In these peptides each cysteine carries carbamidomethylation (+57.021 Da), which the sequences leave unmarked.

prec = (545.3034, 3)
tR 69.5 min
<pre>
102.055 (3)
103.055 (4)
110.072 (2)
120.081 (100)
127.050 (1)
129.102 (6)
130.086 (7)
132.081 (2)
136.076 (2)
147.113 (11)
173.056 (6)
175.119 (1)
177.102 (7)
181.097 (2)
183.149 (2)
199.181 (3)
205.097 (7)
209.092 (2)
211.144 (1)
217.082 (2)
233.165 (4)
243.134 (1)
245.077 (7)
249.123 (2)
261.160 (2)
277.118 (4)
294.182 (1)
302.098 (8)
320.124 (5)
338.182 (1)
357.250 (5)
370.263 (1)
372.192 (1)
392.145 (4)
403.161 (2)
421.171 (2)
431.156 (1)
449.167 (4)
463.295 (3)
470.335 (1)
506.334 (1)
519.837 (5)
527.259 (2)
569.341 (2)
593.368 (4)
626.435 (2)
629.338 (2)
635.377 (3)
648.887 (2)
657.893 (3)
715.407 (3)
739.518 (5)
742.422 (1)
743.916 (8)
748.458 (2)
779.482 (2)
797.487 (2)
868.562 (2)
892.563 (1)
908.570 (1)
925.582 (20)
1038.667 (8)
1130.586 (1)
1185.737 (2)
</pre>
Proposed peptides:
#1 FGDEFLGELRLPLK | 70%
#2 FGDEFLGELRIPLK | 30%
Mass alone cannot separate the I and L versions.
Annotated peaks for the leading candidate:
| m/z | ion |
|---|---|
| 147.113 | y1 |
| 357.250 | y3 |
| 470.335 | y4 |
| 626.435 | y5 |
| 739.518 | y6 |
| 370.263 | y6²⁺ |
| 868.562 | y7 |
| 925.582 | y8 |
| 463.295 | y8²⁺ |
| 1038.667 | y9 |
| 519.837 | y9²⁺ |
| 1185.737 | y10 |
| 593.368 | y10²⁺ |
| 657.893 | y11²⁺ |
| 715.407 | y12²⁺ |
| 743.916 | y13²⁺ |
| 205.097 | b2 |
| 320.124 | b3 |
| 449.167 | b4 |
| 129.102 | y1-H2O |
| 130.086 | y1-NH3 |
| 648.887 | y11-H2O²⁺ |
| 431.156 | b4-H2O |
| 177.102 | a2 |
| 421.171 | a4 |
| 173.056 | int(GD) |
| 183.149 | int(LP-CO) |
| 211.144 | int(LP) |
| 217.082 | int(DE-CO) |
| 233.165 | int(FL-CO) |
| 243.134 | int(EL) |
| 245.077 | int(DE) |
| 249.123 | int(EF-CO) |
| 261.160 | int(FL) |
| 277.118 | int(EF) |
| 302.098 | int(GDE) |
| 392.145 | int(DEF) |
| 102.055 | Imm-E |
| 120.081 | Imm-F |

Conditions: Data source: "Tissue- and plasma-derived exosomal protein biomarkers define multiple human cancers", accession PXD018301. Organisms in this study: Homo sapiens and Mus musculus. The sample: strain: 4T1 (breast cancer cell line); material: exosomes from cell culture supernatant; extract: sequential ultracentrifugation, tryptic digest. Proteins were cut into peptides with trypsin. How were the ions fragmented? By HCD.